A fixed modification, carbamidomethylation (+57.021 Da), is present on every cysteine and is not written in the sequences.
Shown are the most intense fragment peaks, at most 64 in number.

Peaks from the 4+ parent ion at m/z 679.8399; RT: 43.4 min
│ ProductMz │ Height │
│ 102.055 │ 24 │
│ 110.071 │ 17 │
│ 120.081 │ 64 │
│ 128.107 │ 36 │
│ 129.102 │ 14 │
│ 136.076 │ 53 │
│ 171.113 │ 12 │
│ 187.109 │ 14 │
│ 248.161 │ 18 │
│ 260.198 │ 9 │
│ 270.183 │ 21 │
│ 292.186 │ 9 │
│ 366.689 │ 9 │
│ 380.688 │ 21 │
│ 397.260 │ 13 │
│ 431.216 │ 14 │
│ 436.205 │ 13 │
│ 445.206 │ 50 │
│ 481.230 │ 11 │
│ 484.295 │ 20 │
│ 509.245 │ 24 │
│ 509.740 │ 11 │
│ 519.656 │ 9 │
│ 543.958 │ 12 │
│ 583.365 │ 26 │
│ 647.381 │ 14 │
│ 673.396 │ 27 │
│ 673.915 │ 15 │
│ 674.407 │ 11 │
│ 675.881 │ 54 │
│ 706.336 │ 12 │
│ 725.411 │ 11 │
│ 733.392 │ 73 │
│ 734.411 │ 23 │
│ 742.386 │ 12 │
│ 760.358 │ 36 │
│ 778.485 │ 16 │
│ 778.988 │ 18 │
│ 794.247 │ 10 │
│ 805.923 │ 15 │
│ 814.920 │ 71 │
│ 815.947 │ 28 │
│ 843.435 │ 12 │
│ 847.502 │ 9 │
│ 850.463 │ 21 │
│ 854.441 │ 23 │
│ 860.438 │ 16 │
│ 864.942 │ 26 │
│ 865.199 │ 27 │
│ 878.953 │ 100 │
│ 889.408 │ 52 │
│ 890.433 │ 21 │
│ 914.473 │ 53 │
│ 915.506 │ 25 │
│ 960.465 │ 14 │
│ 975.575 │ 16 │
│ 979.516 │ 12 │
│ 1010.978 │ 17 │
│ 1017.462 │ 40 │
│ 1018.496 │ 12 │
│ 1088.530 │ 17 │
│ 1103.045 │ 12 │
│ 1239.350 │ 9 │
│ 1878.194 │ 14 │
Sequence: (+42.01)-IFRDGEEAGAYDGPRTADGIVSHLK
ID confidence: 90%
Modified residues: acetylation on the N-terminus
Formula: C118H182N34O40
Precursor error: +1.9 ppm
Backbone bonds with an ion: 11 of 24
Protein match: Protein disulfide-isomerase A3 (PDIA3, P30101)
Species: Homo sapiens
Precursor neutral mass: 2715.330 Da
Order taken from the database: I1-E6, G13-I20, L24-K25
Peak identities: 260.198: y2, 397.260: y3, 484.295: y4, 583.365: y5, 292.186: y5(2+), 675.881: y13(2+), 733.392: y14(2+), 814.920: y15(2+), 878.953: y17(2+), 914.473: y18(2+), 760.358: b6, 380.688: b6(2+), 889.408: b7, 445.206: b7(2+), 1017.462: b9, 509.245: b9(2+), 129.102: y1-H2O, 850.463: y8-H2O, 805.923: y15-H2O(2+), 436.205: b7-H2O(2+), 128.107: a1, 171.113: internal-GI, 187.109: internal-VS, 270.183: internal-GIV, 102.055: E immonium, 110.071: H immonium, 120.081: F immonium, 136.076: Y immonium

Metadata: The sample material stems from Homo sapiens. Proteolytic enzyme: trypsin. The fragments were produced by HCD.